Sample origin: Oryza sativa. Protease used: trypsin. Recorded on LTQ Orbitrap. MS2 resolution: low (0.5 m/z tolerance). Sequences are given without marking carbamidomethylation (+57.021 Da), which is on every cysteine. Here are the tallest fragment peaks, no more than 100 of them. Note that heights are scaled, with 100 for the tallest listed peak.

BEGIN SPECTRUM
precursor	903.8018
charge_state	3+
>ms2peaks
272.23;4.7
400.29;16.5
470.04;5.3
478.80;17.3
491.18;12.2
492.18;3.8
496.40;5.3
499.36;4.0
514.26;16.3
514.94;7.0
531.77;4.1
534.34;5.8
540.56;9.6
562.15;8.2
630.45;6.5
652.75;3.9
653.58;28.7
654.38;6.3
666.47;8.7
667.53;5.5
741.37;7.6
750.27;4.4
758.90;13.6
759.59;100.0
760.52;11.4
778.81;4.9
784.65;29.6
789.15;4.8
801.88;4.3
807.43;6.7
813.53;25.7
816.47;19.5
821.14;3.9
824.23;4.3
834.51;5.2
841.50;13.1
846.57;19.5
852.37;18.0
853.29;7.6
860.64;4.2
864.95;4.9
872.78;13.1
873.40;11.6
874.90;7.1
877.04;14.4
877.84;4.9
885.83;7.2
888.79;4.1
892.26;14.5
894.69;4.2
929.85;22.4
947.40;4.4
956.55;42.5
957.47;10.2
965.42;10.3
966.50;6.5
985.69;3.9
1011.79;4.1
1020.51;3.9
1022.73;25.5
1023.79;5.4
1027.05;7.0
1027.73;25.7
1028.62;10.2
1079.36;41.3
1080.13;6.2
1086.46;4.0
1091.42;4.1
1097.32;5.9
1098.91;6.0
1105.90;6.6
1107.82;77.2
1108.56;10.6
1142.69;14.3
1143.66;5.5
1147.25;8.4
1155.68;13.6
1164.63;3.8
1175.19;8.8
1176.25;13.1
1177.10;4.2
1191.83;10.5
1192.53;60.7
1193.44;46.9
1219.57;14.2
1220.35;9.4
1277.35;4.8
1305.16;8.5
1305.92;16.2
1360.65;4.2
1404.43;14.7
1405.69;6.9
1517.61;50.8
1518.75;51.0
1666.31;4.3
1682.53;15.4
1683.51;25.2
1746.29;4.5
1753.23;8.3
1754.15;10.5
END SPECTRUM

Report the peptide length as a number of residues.
24 residues.

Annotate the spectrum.
  400.29 y3 +KPR
  499.36 y4 +V
  630.45 y5 +M
  956.55 y8 +PTQ
  478.80 y8(2+)
  1027.73 y9 +A
  514.26 y9(2+)
  1142.69 y10 +D
  653.58 y11(2+) +Y
  1517.61 y13 +PD
  759.59 y13(2+)
  872.78 y15(2+) +NI
  929.85 y16(2+) +L
  1022.73 y17(2+) +W
  1107.82 y19(2+) +GL
  1176.25 y20(2+) +H
  846.57 y22(3+) +VS
  1305.16 y23(2+) +A
  666.47 b7
  852.37 b8 +W
  965.42 b9 +L
  540.56 b10(2+) +N
  1192.53 b11 +I
  1404.43 b13 +PD
  1682.53 b15 +YD
  1105.90 b20(2+)
  1155.68 b21(2+) +V
  741.37 y6-17
  947.40 b9-18
  784.65 b14(2+) or y20(3+)
  813.53 y21(3+) or b22(3+)
  841.50 y7-18 or b15(2+)
  1079.36 b10 or y18(2+)
  1219.57 y21(2+) or b22(2+)
  853.29 b8 M+1
  957.47 y8 M+1
  966.50 b9 M+1
  1028.62 y9 M+1
  1143.66 y10 M+1
  1193.44 b11 M+1
  1518.75 y13 M+1

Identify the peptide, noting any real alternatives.
TAVSHGLWLNIPDYDAPTQMVKPR (99%)

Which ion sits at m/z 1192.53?
Ion: b11. m/z: 1192.53. Corresponds to the first 11 residues (TAVSHGLWLNI), charge 1+.

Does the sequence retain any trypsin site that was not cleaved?
Zero.